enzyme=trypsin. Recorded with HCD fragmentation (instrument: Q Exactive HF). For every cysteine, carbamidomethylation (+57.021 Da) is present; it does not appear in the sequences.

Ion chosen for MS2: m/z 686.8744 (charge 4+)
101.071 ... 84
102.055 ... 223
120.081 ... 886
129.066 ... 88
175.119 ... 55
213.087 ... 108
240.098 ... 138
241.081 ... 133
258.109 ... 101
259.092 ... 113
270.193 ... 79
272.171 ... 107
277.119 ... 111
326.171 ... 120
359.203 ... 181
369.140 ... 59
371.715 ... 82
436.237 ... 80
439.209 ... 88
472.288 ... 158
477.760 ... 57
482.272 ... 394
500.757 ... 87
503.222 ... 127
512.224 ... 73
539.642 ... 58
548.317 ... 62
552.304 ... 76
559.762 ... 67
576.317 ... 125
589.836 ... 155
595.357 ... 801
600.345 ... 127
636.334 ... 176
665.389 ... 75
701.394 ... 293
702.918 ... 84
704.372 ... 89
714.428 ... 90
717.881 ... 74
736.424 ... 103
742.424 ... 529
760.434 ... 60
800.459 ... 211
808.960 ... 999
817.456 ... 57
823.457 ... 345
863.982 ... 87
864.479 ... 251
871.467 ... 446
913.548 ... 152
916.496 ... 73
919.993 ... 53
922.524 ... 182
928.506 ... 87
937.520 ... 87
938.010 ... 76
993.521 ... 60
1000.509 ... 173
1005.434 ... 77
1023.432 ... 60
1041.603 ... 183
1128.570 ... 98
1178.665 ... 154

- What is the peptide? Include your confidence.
  #1 RLPDLFEEQPDLLHQLVTQLSPR, 99%

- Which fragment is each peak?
  101.071 -> Q immonium, 102.055 -> E immonium, 120.081 -> F immonium, 175.119 -> y1, 213.087 -> int. PD, 240.098 -> int. EQ-H2O, 241.081 -> int. EE-H2O, 258.109 -> int. EQ, 259.092 -> int. EE, 270.193 -> b2, 272.171 -> y2, 277.119 -> int. FE, 326.171 -> int. LPD, 359.203 -> y3, 371.715 -> b6++, 436.237 -> b7++, 472.288 -> y4, 482.272 -> b4, 500.757 -> b8++, 539.642 -> y14+++, 576.317 -> int. PDLLH, 589.836 -> y10++, 595.357 -> b5, 600.345 -> y5, 701.394 -> y6, 702.918 -> y12++, 704.372 -> int. PDLLHQ, 714.428 -> a6, 742.424 -> b6, 760.434 -> y13++, 800.459 -> y7, 808.960 -> y14++, 863.982 -> y15-H2O++, 864.479 -> y15-NH3++, 871.467 -> b7, 913.548 -> y8, 928.506 -> y16-H2O++, 993.521 -> y17-NH3++, 1000.509 -> b8, 1041.603 -> y9, 1128.570 -> b9, 1178.665 -> y10
Likely co-fragmented peptide: DM(ox)KPETFASLVSAILYEK, 3+, precursor 686.69. Ions: 552.304 -> y4, 665.389 -> y5, 736.424 -> y6, 823.457 -> y7, 922.524 -> y8